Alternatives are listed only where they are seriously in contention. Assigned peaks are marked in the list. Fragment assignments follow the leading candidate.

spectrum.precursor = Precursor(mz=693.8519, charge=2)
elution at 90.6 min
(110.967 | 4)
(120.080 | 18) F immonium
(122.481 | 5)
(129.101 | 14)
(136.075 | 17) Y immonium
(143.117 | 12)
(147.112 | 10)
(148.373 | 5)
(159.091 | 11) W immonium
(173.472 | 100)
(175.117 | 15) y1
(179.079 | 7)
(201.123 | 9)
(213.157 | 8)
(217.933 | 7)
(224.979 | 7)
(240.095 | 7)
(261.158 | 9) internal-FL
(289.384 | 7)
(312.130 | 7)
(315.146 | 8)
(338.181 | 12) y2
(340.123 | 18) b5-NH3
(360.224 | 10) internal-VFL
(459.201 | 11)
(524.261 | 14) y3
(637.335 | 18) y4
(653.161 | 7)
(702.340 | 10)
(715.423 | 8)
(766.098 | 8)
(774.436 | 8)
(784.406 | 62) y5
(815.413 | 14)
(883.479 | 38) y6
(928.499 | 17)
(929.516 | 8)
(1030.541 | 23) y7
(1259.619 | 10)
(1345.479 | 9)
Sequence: GAGGNFVFLWYR
Confidence in the match: 99%
Mods: none; Chemical formula: C68H91N17O15; Explained intensity: 45%; Bonds covered: 7 of 11; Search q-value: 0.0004; Source protein: MABP domain-containing protein (ROHU_029279, A0A498M030)

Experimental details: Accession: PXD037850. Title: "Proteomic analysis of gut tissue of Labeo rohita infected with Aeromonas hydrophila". The sample analysed here came from Labeo rohita. Proteins were subjected to digestion with trypsin. Recorded with HCD fragmentation (instrument: Orbitrap Fusion).